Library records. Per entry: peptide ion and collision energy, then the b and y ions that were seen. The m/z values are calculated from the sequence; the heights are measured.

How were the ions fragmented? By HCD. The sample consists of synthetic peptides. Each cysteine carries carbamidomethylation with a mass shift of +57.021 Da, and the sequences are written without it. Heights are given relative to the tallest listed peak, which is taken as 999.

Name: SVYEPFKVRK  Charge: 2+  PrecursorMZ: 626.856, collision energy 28
• 147.113 <30> y(1)
• 187.108 <190> b(2)
• 303.214 <30> y(2)
• 350.171 <210> b(3)
• 387.753 <260> y(6)(2+)
• 402.282 <30> y(3)
• 452.274 <70> y(7)(2+)
• 479.214 <70> b(4)
• 530.377 <40> y(4)
• 533.806 <440> y(8)(2+)
• 553.803 <50> b(9)(2+)
• 583.340 <50> y(9)(2+)
• 677.446 <50> y(5)
• 774.498 <999> y(6)
• 903.541 <210> y(7)
• 950.498 <10> b(8)
• 1066.604 <430> y(8)

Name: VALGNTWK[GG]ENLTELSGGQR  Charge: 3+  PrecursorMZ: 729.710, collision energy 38
• 171.113 <569> b(2)
• 175.119 <430> y(1)
• 284.197 <70> b(3)
• 360.199 <120> y(3)
• 417.220 <420> y(4)
• 504.252 <869> y(5)
• 617.337 <799> y(6)
• 746.379 <669> y(7)
• 847.427 <999> y(8)
• 960.511 <280> y(9)
• 1074.554 <270> y(10)
• 1203.596 <440> y(11)
• 1445.734 <140> y(12)

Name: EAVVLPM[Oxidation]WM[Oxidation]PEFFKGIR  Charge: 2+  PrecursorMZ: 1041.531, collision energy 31
• 175.119 <70> y(1)
• 201.087 <260> b(2)
• 300.155 <909> b(3)
• 345.224 <80> y(3)
• 399.224 <639> b(4)
• 473.319 <60> y(4)
• 512.308 <140> b(5)
• 620.388 <60> y(5)
• 663.837 <10> y(10)(2+)
• 737.354 <40> y(11)(2+)
• 767.456 <90> y(6)
• 785.881 <999> y(12)(2+)
• 842.423 <230> y(13)(2+)
• 891.957 <50> y(14)(2+)
• 896.499 <10> y(7)
• 942.475 <10> b(8)
• 993.552 <569> y(8)
• 1089.511 <20> b(9)
• 1140.587 <100> y(9)
• 1326.666 <100> y(10)
• 1473.702 <30> y(11)
• 1570.755 <340> y(12)
• 1683.839 <30> y(13)

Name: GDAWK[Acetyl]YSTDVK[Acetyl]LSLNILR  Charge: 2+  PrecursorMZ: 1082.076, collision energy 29
• 175.119 <200> y(1)
• 244.093 <110> b(3)
• 288.203 <220> y(2)
• 401.287 <100> y(3)
• 430.172 <270> b(4)
• 515.330 <300> y(4)
• 600.278 <420> b(5)
• 628.414 <190> y(5)
• 715.446 <789> y(6)
• 763.341 <190> b(6)
• 828.530 <490> y(7)
• 850.373 <30> b(7)
• 867.493 <30> y(14)(2+)
• 998.636 <589> y(8)
• 1097.704 <360> y(9)
• 1165.516 <70> b(10)
• 1212.731 <380> y(10)
• 1313.779 <380> y(11)
• 1400.811 <999> y(12)
• 1563.874 <909> y(13)
• 1733.980 <150> y(14)

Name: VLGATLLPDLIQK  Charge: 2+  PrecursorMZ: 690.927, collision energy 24
• 147.113 <40> y(1)
• 213.160 <280> b(2)
• 270.181 <180> b(3)
• 275.171 <110> y(2)
• 341.218 <140> b(4)
• 357.213 <100> y(6)(2+)
• 388.255 <50> y(3)
• 442.266 <110> b(5)
• 501.340 <60> y(4)
• 555.350 <220> b(6)
• 616.366 <20> y(5)
• 641.392 <40> y(12)(2+)
• 668.434 <160> b(7)
• 713.419 <999> y(6)
• 826.503 <410> y(7)
• 939.587 <250> y(8)
• 993.598 <20> b(10)
• 1040.635 <320> y(9)
• 1106.682 <20> b(11)
• 1111.672 <50> y(10)
• 1168.694 <410> y(11)

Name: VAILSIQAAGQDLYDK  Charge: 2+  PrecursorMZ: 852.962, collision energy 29
• 147.113 <80> y(1)
• 171.113 <360> b(2)
• 262.140 <200> y(2)
• 284.197 <999> b(3)
• 397.281 <80> b(4)
• 425.203 <200> y(3)
• 484.313 <350> b(5)
• 538.287 <70> y(4)
• 653.314 <80> y(5)
• 711.367 <160> y(13)(2+)
• 725.456 <50> b(7)
• 838.394 <440> y(7)
• 909.431 <569> y(8)
• 980.468 <779> y(9)
• 1108.527 <739> y(10)
• 1221.611 <689> y(11)
• 1308.643 <809> y(12)
• 1421.727 <240> y(13)

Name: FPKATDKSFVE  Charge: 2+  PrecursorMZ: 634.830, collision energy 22
• 148.060 <40> y(1)
• 245.128 <70> b(2)
• 247.129 <90> y(2)
• 373.223 <80> b(3)
• 394.197 <10> y(3)
• 438.235 <10> b(8)(2+)
• 444.261 <60> b(4)
• 511.769 <90> b(9)(2+)
• 512.769 <529> y(9)(2+)
• 545.308 <20> b(5)
• 561.295 <999> y(10)(2+)
• 609.324 <30> y(5)
• 660.335 <40> b(6)
• 724.351 <20> y(6)
• 788.430 <30> b(7)
• 825.399 <40> y(7)
• 875.462 <10> b(8)
• 896.436 <80> y(8)
• 1022.531 <50> b(9)
• 1024.531 <70> y(9)
• 1121.599 <30> b(10)

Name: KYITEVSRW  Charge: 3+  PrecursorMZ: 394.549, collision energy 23
• 205.097 <200> y(1)
• 224.619 <30> y(3)(2+)
• 274.153 <110> y(4)(2+)
• 292.166 <60> b(2)
• 318.174 <20> b(5)(2+)
• 361.198 <60> y(2)
• 405.250 <200> b(3)
• 448.230 <999> y(3)
• 489.274 <130> b(8)(2+)
• 506.297 <150> b(4)
• 547.299 <599> y(4)
• 635.340 <509> b(5)
• 676.341 <110> y(5)
• 734.408 <30> b(6)

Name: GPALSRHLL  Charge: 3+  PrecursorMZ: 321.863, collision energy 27
• 132.102 <220> y(1)
• 155.081 <250> b(2)
• 226.119 <50> b(3)
• 245.186 <170> y(2)
• 313.193 <110> y(5)(2+)
• 360.201 <60> b(7)(2+)
• 369.735 <270> y(6)(2+)
• 382.245 <70> y(3)
• 405.253 <669> y(7)(2+)
• 416.743 <20> b(8)(2+)
• 453.780 <80> y(8)(2+)
• 538.346 <90> y(4)
• 582.336 <70> b(6)
• 625.378 <999> y(5)
• 719.395 <70> b(7)
• 738.462 <220> y(6)
• 809.499 <130> y(7)

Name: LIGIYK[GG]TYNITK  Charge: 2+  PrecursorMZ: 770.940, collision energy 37
• 147.113 <220> y(1)
• 227.175 <599> b(2)
• 248.160 <470> y(2)
• 284.197 <999> b(3)
• 361.245 <140> y(3)
• 475.287 <280> y(4)
• 491.272 <50> y(7)(2+)
• 572.803 <130> y(8)(2+)
• 638.351 <320> y(5)
• 739.398 <789> y(6)
• 981.536 <450> y(7)
• 1144.600 <519> y(8)
• 1257.684 <50> y(9)
• 1314.705 <350> y(10)

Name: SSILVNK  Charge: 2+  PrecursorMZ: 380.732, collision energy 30
• 147.113 <170> y(1)
• 175.071 <350> b(2)
• 261.156 <919> y(2)
• 288.155 <80> b(3)
• 293.700 <50> y(5)(2+)
• 360.224 <639> y(3)
• 401.239 <20> b(4)
• 473.308 <999> y(4)
• 586.392 <460> y(5)
• 673.424 <130> y(6)